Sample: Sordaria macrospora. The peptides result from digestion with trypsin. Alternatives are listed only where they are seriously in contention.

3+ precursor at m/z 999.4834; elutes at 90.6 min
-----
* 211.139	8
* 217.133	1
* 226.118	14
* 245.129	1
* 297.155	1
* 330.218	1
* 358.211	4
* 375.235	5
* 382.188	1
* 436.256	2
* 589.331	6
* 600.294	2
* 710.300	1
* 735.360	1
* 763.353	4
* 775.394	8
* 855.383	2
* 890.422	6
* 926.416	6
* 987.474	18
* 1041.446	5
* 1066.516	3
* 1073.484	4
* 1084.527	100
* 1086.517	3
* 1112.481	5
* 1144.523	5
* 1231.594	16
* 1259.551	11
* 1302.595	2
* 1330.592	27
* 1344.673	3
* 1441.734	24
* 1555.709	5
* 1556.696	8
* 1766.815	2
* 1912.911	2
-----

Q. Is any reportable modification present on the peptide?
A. None.

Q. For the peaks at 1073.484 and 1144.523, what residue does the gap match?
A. A difference of 71.039 is observed; it matches alanine (A), residue mass 71.037.

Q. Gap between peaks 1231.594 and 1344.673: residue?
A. The observed gap, 113.079, agrees with the residue mass of leucine or isoleucine (L/I), 113.084.

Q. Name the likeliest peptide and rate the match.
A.
* AFPFHYYFADAPQPLFPPDADVDTVR | 99%

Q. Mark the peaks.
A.
mz,ion
217.133,int FP-CO
226.118,int PQ
245.129,int FP
297.155,int APQ
358.211,y3-NH3
375.235,y3
382.188,int PFH
436.256,int PQPL
589.331,y5
600.294,b5
735.360,a6
763.353,b6
775.394,y7
855.383,int PFHYYF
890.422,y8
926.416,b7
987.474,y9
1066.516,y10-H2O
1073.484,b8
1084.527,y10
1144.523,b9
1231.594,y11
1259.551,b10
1302.595,b23-H2O²⁺
1330.592,b11
1344.673,y12
1441.734,y13
1555.709,b13
1912.911,b16

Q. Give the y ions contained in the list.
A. y3, y5, y7, y8, y9, y10, y11, y12 and y13.

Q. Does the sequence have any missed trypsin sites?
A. Zero.

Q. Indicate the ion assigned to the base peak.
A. The peak at m/z 1084.527 is the ion y10, which here means the last 10 residues (PPDADVDTVR), charge 1+.